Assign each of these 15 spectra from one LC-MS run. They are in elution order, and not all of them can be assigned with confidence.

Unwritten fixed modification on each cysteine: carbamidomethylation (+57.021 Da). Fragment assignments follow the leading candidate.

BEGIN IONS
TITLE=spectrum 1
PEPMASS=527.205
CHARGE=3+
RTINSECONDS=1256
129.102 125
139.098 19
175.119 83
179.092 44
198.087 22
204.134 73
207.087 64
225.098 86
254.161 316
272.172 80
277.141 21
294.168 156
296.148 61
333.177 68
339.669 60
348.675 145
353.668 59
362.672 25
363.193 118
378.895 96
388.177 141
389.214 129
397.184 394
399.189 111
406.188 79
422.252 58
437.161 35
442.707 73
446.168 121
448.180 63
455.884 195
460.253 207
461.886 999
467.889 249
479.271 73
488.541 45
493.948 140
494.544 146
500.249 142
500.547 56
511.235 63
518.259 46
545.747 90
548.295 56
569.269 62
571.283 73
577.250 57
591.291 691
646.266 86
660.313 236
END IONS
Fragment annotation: 175.119 (y1) | 363.193 (y3) | 591.291 (y5) | 296.148 (y5²⁺) | 448.180 (y7²⁺) | 294.168 (b2) | 660.313 (y6-H3PO4) | 399.189 (y7-H3PO4²⁺) | 442.707 (y8-H3PO4²⁺) | 511.235 (y9-H3PO4²⁺) | 277.141 (b2-NH3) | 500.249 (b4-H3PO4) | 362.672 (b6-H3PO4²⁺) | 446.168 (b7-H3PO4²⁺) | 494.544 (precursor-H3PO4³⁺)
Match: RHS[+79.9663]HSHS[+79.9663]PMSTR 80%; or RHSHS[+79.9663]HS[+79.9663]PMSTR 15%
These differ only in where the modification sits.
Organism: Homo sapiens

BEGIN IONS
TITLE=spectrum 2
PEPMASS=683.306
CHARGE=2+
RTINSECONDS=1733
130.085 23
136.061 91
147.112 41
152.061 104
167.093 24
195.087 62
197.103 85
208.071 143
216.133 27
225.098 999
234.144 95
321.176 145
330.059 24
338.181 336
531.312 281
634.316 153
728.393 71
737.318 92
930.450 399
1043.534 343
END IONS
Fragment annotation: 147.112 (y1) | 234.144 (y2) | 321.176 (y3) | 531.312 (y5) | 225.098 (b2) | 338.181 (b3) | 130.085 (y1-NH3) | 216.133 (y2-H2O) | 728.393 (y7-H3PO4) | 930.450 (y9-H3PO4) | 1043.534 (y10-H3PO4) | 737.318 (b7-H3PO4) | 197.103 (a2) | 634.316 (precursor-H3PO4²⁺)
Match: SHISDQS[+79.9663]PLSSK 95%
Molecular formula: C53H89N16O24P; Organism: Homo sapiens; Residues whose order the peaks leave open: S1-H2, S4-S7, P8-L9

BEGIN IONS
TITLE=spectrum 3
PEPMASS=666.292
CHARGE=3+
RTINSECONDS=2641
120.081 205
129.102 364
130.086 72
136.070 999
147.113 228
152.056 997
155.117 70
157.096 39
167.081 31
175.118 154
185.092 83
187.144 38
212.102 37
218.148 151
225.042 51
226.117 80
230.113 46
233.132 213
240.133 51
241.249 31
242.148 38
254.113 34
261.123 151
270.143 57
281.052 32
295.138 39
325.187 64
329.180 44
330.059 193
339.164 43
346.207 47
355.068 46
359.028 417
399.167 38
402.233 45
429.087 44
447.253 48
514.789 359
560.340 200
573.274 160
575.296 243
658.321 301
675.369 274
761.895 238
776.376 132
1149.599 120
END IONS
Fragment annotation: 147.113 (y1) | 218.148 (y2) | 346.207 (y3) | 447.253 (y4) | 560.340 (y5) | 675.369 (y6) | 402.233 (y7²⁺) | 514.789 (y9²⁺) | 261.123 (b2) | 129.102 (y1-H2O) | 130.086 (y1-NH3) | 329.180 (y3-NH3) | 776.376 (y14-H3PO4²⁺) | 233.132 (a2)
Match: YPSS[+79.9663]ISSS[+79.9663]PQKDLTQAK 30%; or YPSSIS[+79.9663]SS[+79.9663]PQKDLTQAK 20%; or YPSS[+79.9663]ISS[+79.9663]SPQKDLTQAK 10%; or YPSS[+79.9663]IS[+79.9663]SSPQKDLTQAK 10%
These differ only in where the modification sits.

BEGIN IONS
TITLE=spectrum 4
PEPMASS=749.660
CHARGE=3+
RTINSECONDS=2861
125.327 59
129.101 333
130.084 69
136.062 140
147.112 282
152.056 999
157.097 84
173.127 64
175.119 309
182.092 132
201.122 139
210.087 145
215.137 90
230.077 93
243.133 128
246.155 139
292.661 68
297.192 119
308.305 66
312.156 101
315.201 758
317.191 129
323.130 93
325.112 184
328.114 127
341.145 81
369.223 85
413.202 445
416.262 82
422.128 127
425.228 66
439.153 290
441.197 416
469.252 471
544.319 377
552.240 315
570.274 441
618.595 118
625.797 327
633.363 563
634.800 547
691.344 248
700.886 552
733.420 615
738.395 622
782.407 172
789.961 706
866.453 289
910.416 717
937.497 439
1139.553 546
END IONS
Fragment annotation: 175.119 (y1) | 246.155 (y2) | 317.191 (y3) | 416.262 (y4) | 544.319 (y5) | 738.395 (y7) | 866.453 (y8) | 937.497 (y9) | 469.252 (y9²⁺) | 1139.553 (y11) | 570.274 (y11²⁺) | 634.800 (y12²⁺) | 691.344 (y13²⁺) | 312.156 (b3) | 625.797 (y12-H2O²⁺)
Match: [-17.0265]-QSLS[+79.9663]SADNLESDAQGHQVAAR 50%; or [-17.0265]-QSLSS[+79.9663]ADNLESDAQGHQVAAR 30%; or [-17.0265]-QS[+79.9663]LSSADNLESDAQGHQVAAR 15%
These differ only in where the modification sits.
Organism: Homo sapiens

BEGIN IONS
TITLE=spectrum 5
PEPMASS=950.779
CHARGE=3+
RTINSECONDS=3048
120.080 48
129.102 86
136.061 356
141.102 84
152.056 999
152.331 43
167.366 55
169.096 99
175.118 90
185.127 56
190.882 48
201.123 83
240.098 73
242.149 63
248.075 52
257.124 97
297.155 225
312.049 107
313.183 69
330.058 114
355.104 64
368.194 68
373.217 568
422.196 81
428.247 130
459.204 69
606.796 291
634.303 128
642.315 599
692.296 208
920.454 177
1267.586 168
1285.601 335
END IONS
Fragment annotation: 175.118 (y1) | 373.217 (y3) | 692.296 (y13²⁺) | 201.123 (b2) | 459.204 (b4) | 1285.601 (y13-H3PO4) | 297.155 (internal-PAQ) | 313.183 (internal-QAL) | 368.194 (internal-APAQ)
Match: ISEEQQQLQQALAPAQASSNSST[+79.9663]PTR 20%; or ISEEQQQLQQALAPAQASSNSS[+79.9663]TPTR 10%; or ISEEQQQLQQALAPAQASS[+79.9663]NSSTPTR 10%; or ISEEQQQLQQALAPAQASSNS[+79.9663]STPTR 10%
These differ only in where the modification sits.

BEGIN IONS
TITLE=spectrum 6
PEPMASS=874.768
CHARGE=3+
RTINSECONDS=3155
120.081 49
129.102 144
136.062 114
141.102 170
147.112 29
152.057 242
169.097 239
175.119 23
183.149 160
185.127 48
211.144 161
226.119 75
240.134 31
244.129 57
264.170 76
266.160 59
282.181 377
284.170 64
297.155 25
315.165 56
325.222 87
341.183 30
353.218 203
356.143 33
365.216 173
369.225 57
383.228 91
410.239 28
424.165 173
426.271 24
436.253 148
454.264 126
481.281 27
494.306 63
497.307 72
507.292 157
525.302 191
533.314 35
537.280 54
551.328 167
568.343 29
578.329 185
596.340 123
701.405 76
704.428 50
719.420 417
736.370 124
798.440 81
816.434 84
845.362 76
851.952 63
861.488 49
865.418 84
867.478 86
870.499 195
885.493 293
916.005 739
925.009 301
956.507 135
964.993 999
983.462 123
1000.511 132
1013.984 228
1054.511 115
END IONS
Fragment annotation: 147.112 (y1) | 284.170 (y2) | 494.306 (y4) | 551.328 (y5) | 719.420 (y7) | 983.462 (y9) | 1054.511 (y10) | 1013.984 (y18²⁺) | 169.097 (b2) | 282.181 (b3) | 353.218 (b4) | 454.264 (b5) | 525.302 (b6) | 596.340 (b7) | 129.102 (y1-H2O) | 266.160 (y2-H2O) | 885.493 (y9-H3PO4) | 704.428 (y14-H3PO4²⁺) | 964.993 (y18-H3PO4²⁺) | 1000.511 (y19-H3PO4²⁺) | 264.170 (b3-H2O) | 436.253 (b5-H2O) | 507.292 (b6-H2O) | 578.329 (b7-H2O) | 141.102 (a2) | 325.222 (a4) | 426.271 (a5) | 497.307 (a6) | 568.343 (a7) | 183.149 (internal-PL-CO) | 185.127 (internal-LA) | 211.144 (internal-PL) | 226.119 (internal-PAG) | 240.134 (internal-AAP) | 244.129 (internal-ATA) | 315.165 (internal-ATAA) | 341.183 (internal-TAAP) | 383.228 (internal-PLAT)
Match: APLATAAPPCS[+79.9663]PLLKAPS[+79.9663]PAGPLHK 99%
Molecular formula: C112H186N30O36P2S; Organism: Homo sapiens; Residues whose order the peaks leave open: A1-P2, P8-K15, P17-S18, P19-A20, P22-L23

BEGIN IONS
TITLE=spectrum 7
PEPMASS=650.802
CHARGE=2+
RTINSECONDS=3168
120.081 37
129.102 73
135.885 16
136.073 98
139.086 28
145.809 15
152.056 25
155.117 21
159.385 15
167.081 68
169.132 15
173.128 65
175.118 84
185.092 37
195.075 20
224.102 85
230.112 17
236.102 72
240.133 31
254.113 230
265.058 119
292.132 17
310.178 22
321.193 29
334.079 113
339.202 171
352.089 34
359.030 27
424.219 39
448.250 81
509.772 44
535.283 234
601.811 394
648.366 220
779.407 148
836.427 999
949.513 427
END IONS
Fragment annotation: 175.118 (y1) | 448.250 (y4) | 535.283 (y5) | 648.366 (y6) | 779.407 (y7) | 836.427 (y8) | 949.513 (y9) | 265.058 (b2) | 352.089 (b3) | 509.772 (y10-H2O²⁺) | 167.081 (b2-H3PO4) | 254.113 (b3-H3PO4) | 334.079 (b3-H2O) | 424.219 (b5-H3PO4) | 601.811 (precursor-H3PO4²⁺) | 185.092 (internal-PS)
Match: S[+79.9663]PSLGMLSTATR 90%; or SPS[+79.9663]LGMLSTATR 10%
These differ only in where the modification sits.
Molecular formula: C50H90N15O21PS; Organism: Homo sapiens; Residues whose order the peaks leave open: S1-P2, T9-T11

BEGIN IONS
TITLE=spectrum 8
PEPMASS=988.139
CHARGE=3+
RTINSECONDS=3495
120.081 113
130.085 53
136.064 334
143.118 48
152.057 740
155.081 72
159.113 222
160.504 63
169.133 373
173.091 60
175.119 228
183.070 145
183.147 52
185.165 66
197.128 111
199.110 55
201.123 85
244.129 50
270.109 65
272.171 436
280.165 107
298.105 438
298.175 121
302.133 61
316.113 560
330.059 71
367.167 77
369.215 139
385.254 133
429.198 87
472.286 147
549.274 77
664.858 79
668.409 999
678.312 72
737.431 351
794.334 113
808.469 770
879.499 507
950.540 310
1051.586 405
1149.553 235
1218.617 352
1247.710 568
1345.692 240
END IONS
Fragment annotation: 175.119 (y1) | 272.171 (y2) | 385.254 (y3) | 472.286 (y4) | 668.409 (y6) | 1149.553 (y11) | 1345.692 (y13) | 316.113 (b3) | 429.198 (b4) | 737.431 (y7-H3PO4) | 369.215 (y7-H3PO4²⁺) | 808.469 (y8-H3PO4) | 879.499 (y9-H3PO4) | 950.540 (y10-H3PO4) | 1051.586 (y11-H3PO4) | 1247.710 (y13-H3PO4) | 1218.617 (y25-H3PO4²⁺) | 298.105 (b3-H2O) | 173.091 (a2) | 169.133 (internal-PV-CO) | 197.128 (internal-PV) | 201.123 (internal-VT) | 244.129 (internal-TAA) | 280.165 (internal-TPV-H2O) | 298.175 (internal-TPV) | 120.081 (imm(F))
Match: EADLPMTAASHSSAFTPVTAAAS[+79.9663]PVSLPR 90%
Molecular formula: C125H201N34O45PS; Organism: Homo sapiens; Residues whose order the peaks leave open: E1-D3, P5-T16, P17-V18, T19-S23, P24-V25

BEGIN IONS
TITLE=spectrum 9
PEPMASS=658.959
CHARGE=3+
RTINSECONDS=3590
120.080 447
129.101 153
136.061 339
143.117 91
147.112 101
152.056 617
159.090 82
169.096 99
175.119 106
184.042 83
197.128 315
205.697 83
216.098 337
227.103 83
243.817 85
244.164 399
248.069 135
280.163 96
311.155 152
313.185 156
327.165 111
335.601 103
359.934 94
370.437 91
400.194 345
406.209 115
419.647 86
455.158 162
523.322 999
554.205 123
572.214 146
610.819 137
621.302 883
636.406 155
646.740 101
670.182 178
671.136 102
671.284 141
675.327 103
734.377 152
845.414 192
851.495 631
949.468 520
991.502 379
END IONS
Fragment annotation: 147.112 (y1) | 244.164 (y2) | 621.302 (y5) | 311.155 (y5²⁺) | 734.377 (y6) | 949.468 (y8) | 248.069 (b2) | 670.182 (b6) | 129.101 (y1-H2O) | 313.185 (y3-H3PO4) | 523.322 (y5-H3PO4) | 636.406 (y6-H3PO4) | 845.414 (y7-NH3) | 851.495 (y8-H3PO4) | 572.214 (b6-H3PO4) | 671.284 (b7-H3PO4) | 169.096 (internal-PA) | 216.098 (internal-SQ)
Match: SCSS[+79.9663]PAVSAVSQLPLS[+79.9663]PK 75%; or SCS[+79.9663]SPAVSAVSQLPLS[+79.9663]PK 20%
These differ only in where the modification sits.
Organism: Homo sapiens

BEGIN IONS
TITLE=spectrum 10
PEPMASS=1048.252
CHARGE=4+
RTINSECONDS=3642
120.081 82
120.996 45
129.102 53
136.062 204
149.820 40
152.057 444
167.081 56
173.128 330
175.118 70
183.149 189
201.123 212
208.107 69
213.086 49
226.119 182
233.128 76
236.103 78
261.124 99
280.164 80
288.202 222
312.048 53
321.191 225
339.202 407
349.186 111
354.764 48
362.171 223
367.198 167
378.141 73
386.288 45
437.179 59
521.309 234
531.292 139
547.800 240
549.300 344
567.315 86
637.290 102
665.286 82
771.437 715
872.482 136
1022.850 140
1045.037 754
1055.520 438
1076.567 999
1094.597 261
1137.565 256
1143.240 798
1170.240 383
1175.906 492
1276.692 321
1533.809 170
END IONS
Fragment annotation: 175.118 (y1) | 771.437 (y7) | 872.482 (y8) | 1076.567 (y10) | 1276.692 (y12) | 1045.037 (y20²⁺) | 1055.520 (y30³⁺) | 1175.906 (y33³⁺) | 201.123 (b2) | 665.286 (b6) | 280.164 (y5-H2O²⁺) | 567.315 (b6-H3PO4) | 173.128 (a2) | 233.128 (internal-PY-CO) | 261.124 (internal-PY) | 362.171 (internal-PYT) | 120.081 (imm(F))
Match: TVS[+79.9663]SPIPYTPS[+79.9663]PSSSRPISPGLSYASHTVGFTPPTSLTR 15%; or TVS[+79.9663]SPIPYTPSPSSSRPIS[+79.9663]PGLSYASHTVGFTPPTSLTR 10%; or TVSS[+79.9663]PIPY[+79.9663]TPSPSSSRPISPGLSYASHTVGFTPPTSLTR 10%; or TVS[+79.9663]SPIPYT[+79.9663]PSPSSSRPISPGLSYASHTVGFTPPTSLTR 5%
These differ only in where the modification sits.

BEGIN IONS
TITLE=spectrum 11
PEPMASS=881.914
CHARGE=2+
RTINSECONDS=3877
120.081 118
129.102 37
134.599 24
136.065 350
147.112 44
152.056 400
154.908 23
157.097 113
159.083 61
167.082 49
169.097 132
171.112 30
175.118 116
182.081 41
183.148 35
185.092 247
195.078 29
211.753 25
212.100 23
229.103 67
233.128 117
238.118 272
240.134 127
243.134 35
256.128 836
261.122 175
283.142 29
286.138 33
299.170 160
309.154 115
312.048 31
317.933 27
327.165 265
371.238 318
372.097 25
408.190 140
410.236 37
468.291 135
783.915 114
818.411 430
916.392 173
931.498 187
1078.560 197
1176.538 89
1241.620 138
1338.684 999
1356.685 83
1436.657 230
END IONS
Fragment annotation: 175.118 (y1) | 371.238 (y3) | 916.392 (y8) | 1176.538 (y10) | 1436.657 (y12) | 185.092 (b2) | 256.128 (b3) | 327.165 (b4) | 818.411 (y8-H3PO4) | 931.498 (y9-H3PO4) | 1078.560 (y10-H3PO4) | 1241.620 (y11-H3PO4) | 1338.684 (y12-H3PO4) | 167.082 (b2-H2O) | 238.118 (b3-H2O) | 309.154 (b4-H2O) | 157.097 (a2) | 299.170 (a4) | 169.097 (internal-PA) | 171.112 (internal-LG) | 233.128 (internal-PY-CO) | 240.134 (internal-PAA) | 261.122 (internal-PY) | 408.190 (internal-PYF) | 120.081 (imm(F))
Match: SPAAPYFLGSSFS[+79.9663]PVR 80%; or SPAAPYFLGSS[+79.9663]FSPVR 10%; or SPAAPYFLGS[+79.9663]SFSPVR 5%
These differ only in where the modification sits.
Organism: Homo sapiens

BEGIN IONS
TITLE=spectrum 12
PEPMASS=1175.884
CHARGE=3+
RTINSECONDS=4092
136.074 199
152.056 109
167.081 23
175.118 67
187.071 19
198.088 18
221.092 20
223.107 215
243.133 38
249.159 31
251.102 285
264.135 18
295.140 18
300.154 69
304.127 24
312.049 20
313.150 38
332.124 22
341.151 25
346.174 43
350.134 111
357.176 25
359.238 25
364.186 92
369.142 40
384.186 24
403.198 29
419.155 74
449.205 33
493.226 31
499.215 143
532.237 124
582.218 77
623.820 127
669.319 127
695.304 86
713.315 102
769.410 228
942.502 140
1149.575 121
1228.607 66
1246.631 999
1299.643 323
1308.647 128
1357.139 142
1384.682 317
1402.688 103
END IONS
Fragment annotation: 175.118 (y1) | 359.238 (y3) | 769.410 (y6) | 1149.575 (y10) | 1246.631 (y11) | 623.820 (y11²⁺) | 251.102 (b2) | 364.186 (b3) | 493.226 (b4) | 713.315 (b6) | 1228.607 (y11-H2O) | 1402.688 (y13-H3PO4) | 1308.647 (y25-H3PO4²⁺) | 346.174 (b3-H2O) | 532.237 (b5-H2O) | 695.304 (b6-H2O) | 223.107 (a2) | 187.071 (internal-EG) | 221.092 (internal-GY) | 243.133 (internal-IE) | 295.140 (internal-PSQ-H2O) | 300.154 (internal-IEG) | 313.150 (internal-PSQ) | 332.124 (internal-EGY-H2O) | 350.134 (internal-EGY) | 357.176 (internal-ADVA) | 384.186 (internal-PSQA) | 499.215 (internal-PSQAD) | 136.074 (imm(Y))
Match: SYIEGYVPSQADVAVFEAVSS[+79.9663]PPPADLCHALR 80%; or SYIEGYVPSQADVAVFEAVS[+79.9663]SPPPADLCHALR 10%
These differ only in where the modification sits.
Organism: Homo sapiens

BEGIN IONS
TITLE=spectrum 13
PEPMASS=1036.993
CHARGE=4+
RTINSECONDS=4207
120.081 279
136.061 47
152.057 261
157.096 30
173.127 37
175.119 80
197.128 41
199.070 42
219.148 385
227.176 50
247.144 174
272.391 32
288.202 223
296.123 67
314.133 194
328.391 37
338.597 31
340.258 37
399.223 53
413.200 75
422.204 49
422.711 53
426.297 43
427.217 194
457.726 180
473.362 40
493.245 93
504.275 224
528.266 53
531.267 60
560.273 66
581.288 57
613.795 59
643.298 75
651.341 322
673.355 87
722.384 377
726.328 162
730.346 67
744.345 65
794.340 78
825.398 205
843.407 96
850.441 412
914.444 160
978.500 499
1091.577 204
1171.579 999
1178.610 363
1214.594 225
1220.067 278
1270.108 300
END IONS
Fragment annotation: 175.119 (y1) | 288.202 (y2) | 504.275 (y4) | 651.341 (y5) | 722.384 (y6) | 850.441 (y7) | 978.500 (y8) | 1091.577 (y9) | 1178.610 (y10) | 643.298 (y17³⁺) | 247.144 (b2) | 560.273 (b5) | 673.355 (b6) | 581.288 (y10-NH3²⁺) | 843.407 (y15-H2O²⁺) | 1171.579 (y22-H3PO4²⁺) | 219.148 (a2) | 296.123 (internal-PSE-H2O) | 314.133 (internal-PSE) | 427.217 (internal-PSEI) | 528.266 (internal-PSEIT) | 120.081 (imm(F))
Match: VFPSEITDTVAASTAQSPGMNLSHSAS[+79.9663]SLSLQQAFSELR 25%; or VFPSEITDTVAASTAQSPGMNLSHS[+79.9663]ASSLSLQQAFSELR 20%; or VFPSEITDTVAASTAQSPGMNLS[+79.9663]HSASSLSLQQAFSELR 20%; or VFPSEITDTVAASTAQSPGMNLSHSASS[+79.9663]LSLQQAFSELR 10%
These differ only in where the modification sits.

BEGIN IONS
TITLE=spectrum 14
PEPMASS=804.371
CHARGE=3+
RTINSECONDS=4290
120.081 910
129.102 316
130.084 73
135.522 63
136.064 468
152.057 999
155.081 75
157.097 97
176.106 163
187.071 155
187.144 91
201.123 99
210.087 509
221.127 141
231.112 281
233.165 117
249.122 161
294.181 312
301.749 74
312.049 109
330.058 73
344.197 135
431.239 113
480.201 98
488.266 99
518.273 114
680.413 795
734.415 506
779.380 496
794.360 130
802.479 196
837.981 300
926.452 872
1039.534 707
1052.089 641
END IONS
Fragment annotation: 294.181 (y2) | 431.239 (y3) | 518.273 (y4) | 779.380 (y6) | 926.452 (y7) | 1039.534 (y8) | 249.122 (b2) | 129.102 (y1-H2O) | 130.084 (y1-NH3) | 231.112 (b2-H2O) | 344.197 (b3-H2O) | 221.127 (a2) | 187.071 (internal-AD) | 120.081 (imm(F))
Match: FTLTQS[+79.9663]EADADILFNFSHFK 65%; or FTLT[+79.9663]QSEADADILFNFSHFK 20%
These differ only in where the modification sits.
Organism: Homo sapiens

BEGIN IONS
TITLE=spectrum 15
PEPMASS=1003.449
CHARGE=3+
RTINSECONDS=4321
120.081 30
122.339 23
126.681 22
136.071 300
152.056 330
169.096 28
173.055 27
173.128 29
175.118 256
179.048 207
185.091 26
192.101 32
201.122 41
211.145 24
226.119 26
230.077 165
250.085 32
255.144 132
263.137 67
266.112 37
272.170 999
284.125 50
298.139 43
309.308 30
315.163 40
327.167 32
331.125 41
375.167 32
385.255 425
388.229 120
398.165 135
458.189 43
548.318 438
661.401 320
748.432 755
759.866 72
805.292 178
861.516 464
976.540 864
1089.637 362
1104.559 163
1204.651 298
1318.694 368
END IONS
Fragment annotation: 175.118 (y1) | 272.170 (y2) | 385.255 (y3) | 548.318 (y4) | 661.401 (y5) | 748.432 (y6) | 861.516 (y7) | 976.540 (y8) | 1204.651 (y10) | 1318.694 (y11) | 255.144 (y2-NH3) | 375.167 (b3-H2O) | 173.055 (internal-GD) | 173.128 (internal-LS-CO) | 201.122 (internal-LS) | 211.145 (internal-IP) | 230.077 (internal-ND) | 331.125 (internal-TGGD) | 458.189 (internal-NDID)
Match: YTQGTGGDEVDDSVS[+79.9663]VNDIDLSLYIPR 40%; or YTQGTGGDEVDDS[+79.9663]VSVNDIDLSLYIPR 35%; or YTQGT[+79.9663]GGDEVDDSVSVNDIDLSLYIPR 10%; or YT[+79.9663]QGTGGDEVDDSVSVNDIDLSLYIPR 5%
These differ only in where the modification sits.
Organism: Homo sapiens

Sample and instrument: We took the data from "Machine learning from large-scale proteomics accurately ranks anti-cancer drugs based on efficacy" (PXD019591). Material from Homo sapiens was analysed. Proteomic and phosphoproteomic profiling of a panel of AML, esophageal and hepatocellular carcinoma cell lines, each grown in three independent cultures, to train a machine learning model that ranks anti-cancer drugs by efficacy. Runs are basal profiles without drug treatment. Experimental condition: material: cancer cell line. Proteolysis: trypsin. Spectra were acquired on Q Exactive Plus.